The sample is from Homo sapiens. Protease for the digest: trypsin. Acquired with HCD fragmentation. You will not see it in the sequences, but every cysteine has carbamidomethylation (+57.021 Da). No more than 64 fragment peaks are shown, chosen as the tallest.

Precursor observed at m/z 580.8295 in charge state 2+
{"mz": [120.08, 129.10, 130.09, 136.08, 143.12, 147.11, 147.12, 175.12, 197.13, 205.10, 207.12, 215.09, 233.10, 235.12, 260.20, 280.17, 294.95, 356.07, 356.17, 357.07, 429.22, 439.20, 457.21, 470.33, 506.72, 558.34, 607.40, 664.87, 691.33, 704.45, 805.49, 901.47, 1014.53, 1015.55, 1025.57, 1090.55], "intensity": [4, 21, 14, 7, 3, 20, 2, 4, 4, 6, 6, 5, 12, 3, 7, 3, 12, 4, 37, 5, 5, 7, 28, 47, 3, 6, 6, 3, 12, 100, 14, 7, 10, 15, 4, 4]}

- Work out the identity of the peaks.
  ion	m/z
y1 +K	147.11
y2 +L	260.20
y4 +PI	470.33
y5 +H	607.40
y6 +P	704.45
y7 +T	805.49
b3 +(-17.03)-QLM	356.17
b4 +T	457.21
b6 +PH	691.33
b8 +PI	901.47
y1-H2O	129.10
y1-NH3	130.09
b4-H2O	439.20
a2	197.13
a4	429.22
internal MT-CO	205.10
internal PH-CO	207.12
internal MT-H2O	215.09
internal MT	233.10
internal PH	235.12
internal PHPIL	558.34

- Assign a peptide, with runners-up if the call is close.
  - (-17.03)-QLMTPHPILK (prob. 99%)

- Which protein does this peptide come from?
  Coiled-coil domain-containing protein 191 (CCDC191, Q8NCU4), residues 650 to 659.

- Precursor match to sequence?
  The calculated m/z comes out at 580.8285, for an error of +1.8 ppm.